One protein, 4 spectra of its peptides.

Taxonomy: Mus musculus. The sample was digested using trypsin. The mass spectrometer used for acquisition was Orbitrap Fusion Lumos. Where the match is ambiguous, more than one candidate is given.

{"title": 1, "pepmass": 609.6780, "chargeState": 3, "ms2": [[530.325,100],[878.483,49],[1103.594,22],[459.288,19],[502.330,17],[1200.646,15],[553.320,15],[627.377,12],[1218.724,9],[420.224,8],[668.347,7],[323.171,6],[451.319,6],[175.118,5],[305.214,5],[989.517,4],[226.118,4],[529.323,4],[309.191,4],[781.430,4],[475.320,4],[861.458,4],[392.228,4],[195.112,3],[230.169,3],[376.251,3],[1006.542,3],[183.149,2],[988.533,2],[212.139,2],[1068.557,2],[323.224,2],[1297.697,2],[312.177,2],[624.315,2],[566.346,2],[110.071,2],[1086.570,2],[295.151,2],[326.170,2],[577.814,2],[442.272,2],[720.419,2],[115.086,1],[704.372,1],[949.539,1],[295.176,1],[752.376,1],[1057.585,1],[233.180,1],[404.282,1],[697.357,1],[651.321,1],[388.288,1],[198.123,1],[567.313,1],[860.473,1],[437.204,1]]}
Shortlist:
  (+304.21)-PGAPPPQPLDLQHR	0.99
Labelled peaks:
110.071: Imm-H
175.118: y1
195.112: internal-PP
198.123: internal-PQ-CO
226.118: internal-PQ
295.151: y2-NH3
305.214: whole tag
312.177: y2
323.171: internal-PPQ
326.170: internal-PLD
420.224: internal-PPPQ
459.288: b2
502.330: a3
530.325: b3
553.320: y4
567.313: internal-PLDLQ
627.377: b4
651.321: y5-NH3
668.347: y5
704.372: y13-H2O(2+)
781.430: y6
860.473: y7-H2O
861.458: y7-NH3
878.483: y7
949.539: b7
988.533: y8-H2O
989.517: y8-NH3
1006.542: y8
1086.570: y9-NH3
1103.594: y9
1200.646: y10
1297.697: y11

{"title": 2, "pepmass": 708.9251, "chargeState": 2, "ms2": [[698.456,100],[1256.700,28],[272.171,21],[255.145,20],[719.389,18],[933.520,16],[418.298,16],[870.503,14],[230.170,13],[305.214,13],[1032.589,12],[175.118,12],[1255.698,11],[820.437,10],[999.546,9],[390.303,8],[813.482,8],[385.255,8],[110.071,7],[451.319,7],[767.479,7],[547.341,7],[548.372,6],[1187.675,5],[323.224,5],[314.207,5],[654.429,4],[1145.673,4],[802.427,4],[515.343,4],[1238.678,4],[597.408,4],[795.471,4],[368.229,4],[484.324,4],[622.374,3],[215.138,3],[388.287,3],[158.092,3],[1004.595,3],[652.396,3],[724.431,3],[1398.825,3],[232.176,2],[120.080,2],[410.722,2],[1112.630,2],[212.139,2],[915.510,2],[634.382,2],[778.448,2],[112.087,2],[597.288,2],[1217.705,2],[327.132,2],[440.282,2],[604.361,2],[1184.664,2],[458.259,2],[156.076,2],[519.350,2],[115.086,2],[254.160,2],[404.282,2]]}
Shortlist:
  (+304.21)-IEGN(+0.98)TLVIPR	0.99
Labelled peaks:
112.087: Imm-R-NH3
158.092: y1-NH3
175.118: y1
215.138: internal-TL
254.160: y2-H2O
255.145: y2-NH3
272.171: y2
305.214: whole tag
314.207: internal-TLV
368.229: y3-NH3
385.255: y3
390.303: a1
418.298: b1
484.324: y4
519.350: a2
547.341: b2
597.408: y5
604.361: b3
698.456: y6
719.389: b4
795.471: y7-H2O
802.427: b5-H2O
813.482: y7
820.437: b5
870.503: y8
915.510: b6-H2O
933.520: b6
999.546: y9
1004.595: a7
1032.589: b7
1145.673: b8

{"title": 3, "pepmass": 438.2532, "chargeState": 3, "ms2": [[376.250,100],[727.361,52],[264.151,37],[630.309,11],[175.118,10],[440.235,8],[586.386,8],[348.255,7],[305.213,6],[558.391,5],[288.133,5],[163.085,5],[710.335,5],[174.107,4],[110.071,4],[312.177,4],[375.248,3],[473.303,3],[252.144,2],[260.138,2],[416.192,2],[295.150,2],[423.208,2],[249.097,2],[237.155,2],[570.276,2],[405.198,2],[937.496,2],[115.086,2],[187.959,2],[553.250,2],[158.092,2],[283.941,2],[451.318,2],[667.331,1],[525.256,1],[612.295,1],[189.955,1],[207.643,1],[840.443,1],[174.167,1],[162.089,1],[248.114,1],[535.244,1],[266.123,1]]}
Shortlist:
  (+304.21)-APLPW(+3.99)QHR	0.90
Labelled peaks:
110.071: Imm-H
158.092: y1-NH3
175.118: y1
260.138: internal-PW(+3.99)-CO
266.123: internal-QH
288.133: internal-PW(+3.99)
295.150: y2-NH3
305.213: whole tag
312.177: y2
348.255: a1
376.250: b1
416.192: internal-PW(+3.99)Q
423.208: y3-NH3
440.235: y3
473.303: b2
553.250: internal-PW(+3.99)QH
558.391: a3
586.386: b3
612.295: y4-H2O
630.309: y4
710.335: y5-NH3
727.361: y5
840.443: y6
937.496: y7

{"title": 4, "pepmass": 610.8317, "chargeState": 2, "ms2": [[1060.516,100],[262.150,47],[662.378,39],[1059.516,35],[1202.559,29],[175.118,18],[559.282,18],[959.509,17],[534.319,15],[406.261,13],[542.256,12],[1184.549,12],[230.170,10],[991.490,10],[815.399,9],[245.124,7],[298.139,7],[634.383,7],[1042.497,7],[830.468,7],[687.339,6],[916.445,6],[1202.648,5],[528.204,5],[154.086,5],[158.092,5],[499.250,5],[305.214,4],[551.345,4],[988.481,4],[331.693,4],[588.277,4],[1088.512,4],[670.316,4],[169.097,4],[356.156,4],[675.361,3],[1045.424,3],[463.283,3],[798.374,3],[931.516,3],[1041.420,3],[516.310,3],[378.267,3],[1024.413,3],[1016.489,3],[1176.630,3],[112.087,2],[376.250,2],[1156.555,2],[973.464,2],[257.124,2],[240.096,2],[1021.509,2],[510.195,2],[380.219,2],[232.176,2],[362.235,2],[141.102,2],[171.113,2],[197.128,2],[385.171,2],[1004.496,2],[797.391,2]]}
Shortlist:
  (+304.21)-TQQPAESR	0.99
Labelled peaks:
112.087: Imm-R-NH3
141.102: internal-PA-CO
158.092: y1-NH3
169.097: internal-PA
175.118: y1
245.124: y2-NH3
257.124: internal-QQ
262.150: y2
298.139: internal-PAE
305.214: whole tag
378.267: a1
385.171: internal-PAES
406.261: b1
516.310: b2-H2O
534.319: b2
542.256: y5-NH3
559.282: y5
634.383: a3
662.378: b3
670.316: y6-NH3
687.339: y6
797.391: y7-H2O
798.374: y7-NH3
815.399: y7
830.468: b5
931.516: a6
959.509: b6

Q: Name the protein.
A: Basement membrane-specific heparan sulfate proteoglycan core protein (Hspg2, Q05793).